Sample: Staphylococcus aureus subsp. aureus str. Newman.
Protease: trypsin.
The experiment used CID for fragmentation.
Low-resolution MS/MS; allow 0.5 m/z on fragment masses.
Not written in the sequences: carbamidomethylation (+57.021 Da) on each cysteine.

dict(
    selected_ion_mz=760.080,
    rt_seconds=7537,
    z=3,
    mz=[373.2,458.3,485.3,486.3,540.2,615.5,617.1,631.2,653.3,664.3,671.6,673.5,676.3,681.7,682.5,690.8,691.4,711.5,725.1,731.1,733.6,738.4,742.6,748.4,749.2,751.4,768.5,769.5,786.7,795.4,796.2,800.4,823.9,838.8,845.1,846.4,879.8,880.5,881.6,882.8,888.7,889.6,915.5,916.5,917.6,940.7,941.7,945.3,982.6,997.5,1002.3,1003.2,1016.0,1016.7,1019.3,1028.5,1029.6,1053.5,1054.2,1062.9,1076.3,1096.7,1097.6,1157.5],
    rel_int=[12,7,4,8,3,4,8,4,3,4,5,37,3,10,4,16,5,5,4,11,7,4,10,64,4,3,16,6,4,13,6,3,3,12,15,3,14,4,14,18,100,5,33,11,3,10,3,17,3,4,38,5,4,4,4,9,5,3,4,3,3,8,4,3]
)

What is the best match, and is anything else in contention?
QFNISVEDIK[Label:13C(6)15N(2)]NTLGNTDIIK[Label:13C(6)15N(2)] (secure)

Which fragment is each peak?
888.7 [y16++]; 1002.3 [y18++]; 673.5 [y12++]; 915.5 [b8-H2O+]; 945.3 [y17++]; 768.5 [y7+]; 845.1 [y15++]; 881.6 [y8+]; 879.8 [y16-H2O++]; 795.4 [y14++]; 373.2 [b3-NH3+]; 731.1 [y13++]; 940.7 [b17-H2O++]; 1028.5 [b9-H2O+]; 486.3 [b4-NH3+]; 1096.7 [y10+]; 617.1 [y11++]; 769.5 [y7+ M+1]; 711.5 [y6+]; 1097.6 [y10+ M+1]; 485.3 [b4-H2O+]; 982.6 [y9+]

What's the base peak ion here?
For m/z 888.7, the assignment is y16++: the last 16 residues (SVEDIKNTLGNTDIIK), charge 2+.

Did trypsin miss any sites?
Count: 0.

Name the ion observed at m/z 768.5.
The ion y7+ accounts for m/z 768.5: the last 7 residues (GNTDIIK), charge 1+.

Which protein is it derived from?
Trigger factor (tig, A6QHK9), residues 389 to 408.